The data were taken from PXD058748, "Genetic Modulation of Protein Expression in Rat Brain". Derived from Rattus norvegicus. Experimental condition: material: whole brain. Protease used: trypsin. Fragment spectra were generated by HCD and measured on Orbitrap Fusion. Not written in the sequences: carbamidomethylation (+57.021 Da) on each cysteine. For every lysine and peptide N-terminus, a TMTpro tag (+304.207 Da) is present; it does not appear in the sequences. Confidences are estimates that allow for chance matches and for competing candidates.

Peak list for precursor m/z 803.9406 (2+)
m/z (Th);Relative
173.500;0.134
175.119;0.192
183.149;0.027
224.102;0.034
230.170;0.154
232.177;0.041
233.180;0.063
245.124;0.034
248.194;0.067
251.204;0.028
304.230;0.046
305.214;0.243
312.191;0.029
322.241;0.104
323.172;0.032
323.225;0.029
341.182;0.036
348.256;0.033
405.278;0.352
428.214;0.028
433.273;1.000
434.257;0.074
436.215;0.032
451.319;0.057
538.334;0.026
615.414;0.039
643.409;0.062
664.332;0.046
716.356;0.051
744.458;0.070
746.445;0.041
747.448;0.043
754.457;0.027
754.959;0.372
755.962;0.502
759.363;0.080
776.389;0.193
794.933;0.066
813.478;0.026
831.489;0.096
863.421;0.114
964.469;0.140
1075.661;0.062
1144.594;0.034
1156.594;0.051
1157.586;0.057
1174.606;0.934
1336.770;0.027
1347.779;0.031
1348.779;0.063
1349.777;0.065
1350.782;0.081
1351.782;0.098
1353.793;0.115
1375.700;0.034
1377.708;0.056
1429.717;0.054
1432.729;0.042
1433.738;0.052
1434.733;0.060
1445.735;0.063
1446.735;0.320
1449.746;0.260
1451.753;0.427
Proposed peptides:
  QPLTSPGSVSSSR (firm)
Modifications: only the fixed ones; Elemental formula: C61[13C]7H116N18[15N]2O24; Calculated mass: 1605.8647 Da; Mass error: +1.2 ppm; Share of listed intensity explained: 49%; Backbone bonds with an ion: 6 of 12; Protein match: Dematin actin binding protein (Dmtn, A0A8I6AT61); Organism: Rattus norvegicus; Residues the ladder does not order: P2-L3, P6-V9
Peak assignments:
y1 175.12
y2-NH3 245.12
whole tag 305.21
int PLT 312.19
int PGSV 341.18
a1 405.28
int PGSVS 428.21
b1 433.27
y4 436.22
a3 615.41
b3 643.41
b4 744.46
y8-NH3 759.36
y8 776.39
precursor-H2O++ 794.93
b5-H2O 813.48
b5 831.49
y9 863.42
y10 964.47
y12-H2O 1156.59
y12-NH3 1157.59
y12 1174.61